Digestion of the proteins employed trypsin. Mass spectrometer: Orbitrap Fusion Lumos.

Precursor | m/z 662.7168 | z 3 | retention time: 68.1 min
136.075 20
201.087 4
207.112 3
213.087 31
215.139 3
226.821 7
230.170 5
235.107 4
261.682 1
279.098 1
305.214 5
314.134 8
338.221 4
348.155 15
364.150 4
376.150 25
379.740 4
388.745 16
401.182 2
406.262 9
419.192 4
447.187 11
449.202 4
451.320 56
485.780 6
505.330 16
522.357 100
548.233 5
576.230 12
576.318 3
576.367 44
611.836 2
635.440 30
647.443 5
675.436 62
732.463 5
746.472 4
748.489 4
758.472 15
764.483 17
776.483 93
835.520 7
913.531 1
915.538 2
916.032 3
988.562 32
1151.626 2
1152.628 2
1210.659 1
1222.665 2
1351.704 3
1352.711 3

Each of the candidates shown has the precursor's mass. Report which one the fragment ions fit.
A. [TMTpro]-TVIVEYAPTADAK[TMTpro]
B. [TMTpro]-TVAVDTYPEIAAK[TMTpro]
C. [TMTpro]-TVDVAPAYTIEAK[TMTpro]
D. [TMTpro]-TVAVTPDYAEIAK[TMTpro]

D, [TMTpro]-TVAVTPDYAEIAK[TMTpro]. Per candidate, the matched b and y ions number 5 for A, 9 for B, 7 for C and 16 for D.

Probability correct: 0.99
Explained peaks:
m/z 136.08: Imm-Y
m/z 201.09: AE internal
m/z 207.11: YA-28 internal
m/z 213.09: PD internal
m/z 235.11: YA internal
m/z 261.68: y2^2
m/z 279.10: DY internal
m/z 305.21: tag ion
m/z 314.13: TPD internal
m/z 364.15: YAE internal
m/z 376.15: PDY internal
m/z 406.26: b1
m/z 447.19: PDYA internal
m/z 451.32: y1
m/z 505.33: b2
m/z 522.36: y2
m/z 576.23: PDYAE internal
m/z 576.37: b3
m/z 635.44: y3
m/z 647.44: a4
m/z 675.44: b4
m/z 746.47: y4-18
m/z 748.49: a5
m/z 758.47: b5-18
m/z 764.48: y4
m/z 776.48: b5
m/z 835.52: y5
m/z 988.56: b7
m/z 1151.63: b8
m/z 1152.63: b8 13C
m/z 1210.66: y8
m/z 1222.67: b9
m/z 1351.70: b10
m/z 1352.71: b10 13C